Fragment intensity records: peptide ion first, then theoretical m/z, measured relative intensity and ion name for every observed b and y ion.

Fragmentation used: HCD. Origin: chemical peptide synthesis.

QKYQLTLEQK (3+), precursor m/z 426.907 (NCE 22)
• 147.113 → 17 = y1
• 257.161 → 6 = b2
• 259.153 → 12 = y4 2+
• 274.645 → 2 = b4 2+
• 275.171 → 19 = y2
• 309.676 → 19 = y5 2+
• 331.187 → 10 = b5 2+
• 366.219 → 5 = y6 2+
• 381.711 → 8 = b6 2+
• 404.214 → 29 = y3
• 420.224 → 8 = b3
• 438.253 → 3 = b7 2+
• 502.774 → 2 = b8 2+
• 511.779 → 3 = y8 2+
• 517.298 → 90 = y4
• 548.283 → 11 = b4
• 566.803 → 2 = b9 2+
• 575.827 → 12 = y9 2+
• 618.346 → 100 = y5
• 661.367 → 4 = b5
• 731.430 → 23 = y6
• 762.414 → 2 = b6
• 859.488 → 3 = y7
• 1022.552 → 5 = y8

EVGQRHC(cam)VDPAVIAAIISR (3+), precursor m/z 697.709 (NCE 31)
• 175.119 → 8 = y1
• 229.118 → 7 = b2
• 262.151 → 2 = y2
• 354.183 → 1 = b6 2+
• 375.235 → 4 = y3
• 434.198 → 15 = b7 2+
• 483.732 → 8 = b8 2+
• 488.319 → 10 = y4
• 505.821 → 10 = y10 2+
• 541.246 → 100 = b9 2+
• 559.356 → 32 = y5
• 570.299 → 3 = b5
• 589.772 → 17 = b10 2+
• 625.291 → 67 = b11 2+
• 630.393 → 55 = y6
• 674.825 → 44 = b12 2+
• 707.358 → 7 = b6
• 731.367 → 11 = b13 2+
• 743.477 → 60 = y7
• 761.414 → 3 = y14 2+
• 766.886 → 7 = b14 2+
• 802.404 → 5 = b15 2+
• 839.464 → 2 = y15 2+
• 842.546 → 28 = y8
• 858.946 → 2 = b16 2+
• 867.389 → 2 = b7
• 903.494 → 2 = y16 2+
• 913.583 → 9 = y9
• 932.005 → 18 = y17 2+
• 966.457 → 5 = b8
• 1010.636 → 61 = y10
• 1081.484 → 27 = b9
• 1125.663 → 12 = y11
• 1224.731 → 2 = y12
• 1249.574 → 3 = b11
• 1348.643 → 2 = b12

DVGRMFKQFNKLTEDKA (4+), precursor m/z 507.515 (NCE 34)
• 215.103 → 30 = b2
• 218.150 → 47 = y2
• 282.137 → 5 = y5 2+
• 333.177 → 45 = y3
• 338.679 → 8 = y6 2+
• 402.727 → 6 = y7 2+
• 417.718 → 3 = b7 2+
• 428.225 → 15 = b4
• 441.242 → 7 = y11 3+
• 451.236 → 9 = b11 3+
• 459.748 → 9 = y8 2+
• 462.219 → 23 = y4
• 481.747 → 19 = b8 2+
• 488.931 → 16 = b12 3+
• 490.265 → 10 = y12 3+
• 533.282 → 25 = y9 2+
• 555.282 → 11 = b9 2+
• 559.266 → 19 = b5
• 563.267 → 100 = y5
• 565.628 → 6 = b14 3+
• 597.312 → 16 = y10 2+
• 603.970 → 7 = b15 3+
• 604.986 → 97 = y15 3+
• 612.303 → 15 = b10 2+
• 638.008 → 7 = y16 3+
• 646.668 → 6 = b16 3+
• 661.359 → 7 = y11 2+
• 676.351 → 75 = b11 2+
• 676.351 → 75 = y6
• 706.334 → 28 = b6
• 732.893 → 7 = b12 2+
• 804.446 → 7 = y7
• 834.429 → 23 = b7
• 847.938 → 3 = b14 2+
• 905.451 → 6 = b15 2+
• 918.489 → 5 = y8
• 962.488 → 4 = b8
• 1109.556 → 3 = b9

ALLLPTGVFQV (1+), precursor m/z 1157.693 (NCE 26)
• 185.128 → 2 = b2
• 246.145 → 1 = y2
• 298.213 → 16 = b3
• 393.213 → 3 = y3
• 411.297 → 7 = b4
• 492.282 → 1 = y4
• 508.349 → 2 = b5
• 549.303 → 1 = y5
• 609.397 → 3 = b6
• 650.351 → 1 = y6
• 666.419 → 5 = b7
• 747.404 → 100 = y7
• 765.487 → 24 = b8
• 860.488 → 17 = y8
• 912.555 → 11 = b9
• 973.572 → 3 = y9
• 1040.614 → 9 = b10

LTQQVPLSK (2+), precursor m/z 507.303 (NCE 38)
• 147.113 → 8 = y1
• 215.139 → 7 = b2
• 234.145 → 34 = y2
• 343.198 → 1 = b3
• 347.229 → 7 = y3
• 444.282 → 100 = y4
• 471.256 → 2 = b4
• 543.350 → 14 = y5
• 671.409 → 8 = y6
• 799.467 → 4 = y7
• 900.515 → 3 = y8

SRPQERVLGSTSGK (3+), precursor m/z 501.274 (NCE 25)
• 147.113 → 18 = y1
• 204.134 → 17 = y2
• 244.140 → 11 = b2
• 291.166 → 7 = y3
• 325.179 → 2 = y7 2+
• 377.701 → 14 = b6 2+
• 427.236 → 4 = b7 2+
• 452.764 → 10 = y9 2+
• 479.246 → 55 = y5
• 512.288 → 4 = b9 2+
• 536.267 → 12 = y6
• 555.804 → 7 = b10 2+
• 598.294 → 9 = b5
• 606.328 → 18 = b11 2+
• 629.841 → 57 = y12 2+
• 649.352 → 4 = y7
• 649.844 → 51 = b12 2+
• 678.355 → 100 = b13 2+
• 748.420 → 5 = y8

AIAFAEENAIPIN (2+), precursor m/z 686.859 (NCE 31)
• 133.061 → 10 = y1
• 185.128 → 7 = b2
• 246.145 → 7 = y2
• 256.166 → 8 = b3
• 343.198 → 100 = y3
• 403.234 → 2 = b4
• 474.271 → 6 = b5
• 603.314 → 6 = b6
• 732.356 → 6 = b7
• 770.404 → 3 = y7
• 846.399 → 16 = b8
• 917.436 → 39 = b9
• 1030.520 → 7 = b10
• 1127.573 → 3 = b11

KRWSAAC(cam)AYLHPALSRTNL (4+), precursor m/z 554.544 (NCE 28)
• 132.102 → 9 = y1
• 246.145 → 1 = y2
• 252.150 → 1 = y4 2+
• 279.661 → 1 = b4 2+
• 285.203 → 1 = b2
• 315.180 → 9 = b5 2+
• 350.698 → 16 = b6 2+
• 352.208 → 1 = y6 2+
• 428.907 → 1 = y11 3+
• 430.713 → 14 = b7 2+
• 436.253 → 100 = y8 2+
• 448.893 → 16 = b11 3+
• 452.586 → 1 = y12 3+
• 466.232 → 7 = b8 2+
• 471.283 → 1 = b3
• 481.243 → 3 = b12 3+
• 503.294 → 2 = y4
• 504.783 → 12 = y9 2+
• 504.922 → 14 = b13 3+
• 505.929 → 18 = y13 3+
• 529.608 → 7 = y14 3+
• 542.617 → 3 = b14 3+
• 547.764 → 13 = b9 2+
• 558.315 → 1 = b4
• 561.325 → 7 = y10 2+
• 582.298 → 1 = y16 3+
• 590.326 → 14 = y5
• 604.306 → 19 = b10 2+
• 629.352 → 8 = b5
• 642.857 → 21 = y11 2+
• 644.325 → 1 = y17 3+
• 657.344 → 1 = b17 3+
• 672.835 → 56 = b11 2+
• 678.375 → 45 = y12 2+
• 695.358 → 8 = b18 3+
• 696.358 → 6 = y18 3+
• 700.389 → 9 = b6
• 703.410 → 20 = y6
• 756.880 → 1 = b13 2+
• 758.390 → 35 = y13 2+
• 774.447 → 11 = y7
• 793.909 → 14 = y14 2+
• 829.428 → 1 = y15 2+
• 871.500 → 32 = y8
• 1008.559 → 3 = y9
• 1094.520 → 1 = b9
• 1121.643 → 1 = y10
• 1207.604 → 4 = b10

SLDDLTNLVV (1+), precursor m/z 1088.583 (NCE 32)
• 201.123 → 23 = b2
• 316.150 → 21 = b3
• 431.177 → 62 = b4
• 544.261 → 32 = b5
• 645.309 → 28 = b6
• 759.352 → 35 = b7
• 872.436 → 100 = b8
• 971.504 → 10 = b9

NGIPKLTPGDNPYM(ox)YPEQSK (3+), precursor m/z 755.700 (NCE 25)
• 147.113 → 7 = y1
• 172.072 → 31 = b2
• 234.145 → 10 = y2
• 285.156 → 67 = b3
• 362.203 → 6 = y3
• 554.293 → 8 = b11 2+
• 579.760 → 100 = y9 2+
• 588.299 → 45 = y5
• 602.820 → 12 = b12 2+
• 636.782 → 13 = y10 2+
• 684.351 → 9 = b13 2+
• 724.435 → 18 = b7
• 751.362 → 41 = y6
• 757.869 → 9 = b14 2+
• 771.332 → 16 = y13 2+
• 839.401 → 8 = b15 2+
• 898.398 → 40 = y7
• 990.972 → 94 = y17 2+
• 993.536 → 12 = b10
• 1061.461 → 13 = y8
• 1107.579 → 41 = b11
• 1158.514 → 22 = y9